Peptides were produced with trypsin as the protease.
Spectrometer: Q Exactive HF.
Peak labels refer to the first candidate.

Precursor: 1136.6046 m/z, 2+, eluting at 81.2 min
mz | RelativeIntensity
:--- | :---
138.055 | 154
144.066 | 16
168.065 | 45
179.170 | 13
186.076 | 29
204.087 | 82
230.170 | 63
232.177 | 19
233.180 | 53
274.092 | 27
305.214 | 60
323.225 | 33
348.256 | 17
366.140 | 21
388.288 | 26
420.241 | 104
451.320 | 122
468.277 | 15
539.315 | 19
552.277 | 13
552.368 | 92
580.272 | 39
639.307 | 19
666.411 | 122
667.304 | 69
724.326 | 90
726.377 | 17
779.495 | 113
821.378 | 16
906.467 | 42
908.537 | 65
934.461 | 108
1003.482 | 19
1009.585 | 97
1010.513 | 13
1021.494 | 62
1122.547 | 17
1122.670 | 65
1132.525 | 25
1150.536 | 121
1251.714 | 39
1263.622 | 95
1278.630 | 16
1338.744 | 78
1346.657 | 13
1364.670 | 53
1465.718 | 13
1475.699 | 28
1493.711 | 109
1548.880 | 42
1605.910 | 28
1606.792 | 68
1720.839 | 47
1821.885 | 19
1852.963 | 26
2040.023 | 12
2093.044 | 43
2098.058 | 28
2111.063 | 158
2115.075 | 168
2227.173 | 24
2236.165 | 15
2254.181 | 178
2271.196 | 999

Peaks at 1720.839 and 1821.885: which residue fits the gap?
Gap of 101.046 observed, consistent with residue mass 101.048 for threonine (T).

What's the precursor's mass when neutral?
2271.195 Da, which is the difference m/z − 1.00728 multiplied by 2.

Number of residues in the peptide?
Length: 15 residues.

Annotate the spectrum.
y1 +K[TMTpro]	451.320
y2 +T	552.368
y3 +N	666.411
y4 +L	779.495
y5 +E	908.537
y6 +T	1009.585
y7 +L	1122.670
y8 +E	1251.714
y9 +S	1338.744
y11 +PL	1548.880
y12 +G	1605.910
y14 +C[Carbamidomethyl]S	1852.963
b1 +[TMTpro]-D	420.241
b2 +C[Carbamidomethyl]	580.272
b3 +S	667.304
b4 +G	724.326
b5 +P	821.378
b6 +L	934.461
b7 +S	1021.494
b8 +E	1150.536
b9 +L	1263.622
b10 +T	1364.670
b11 +E	1493.711
b12 +L	1606.792
b13 +N	1720.839
b14 +T	1821.885
b7-H2O	1003.482
b8-H2O	1132.525
b10-H2O	1346.657
b11-H2O	1475.699
a2	552.277
a3	639.307
a6	906.467
a8	1122.547
a11	1465.718
cleaved tag	305.214

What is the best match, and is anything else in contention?
* [TMTpro]-DC[Carbamidomethyl]SGPLSELTELNTK[TMTpro] [0.99]

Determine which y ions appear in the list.
y1, y2, y3, y4, y5, y6, y7, y8, y9, y11, y12 and y14.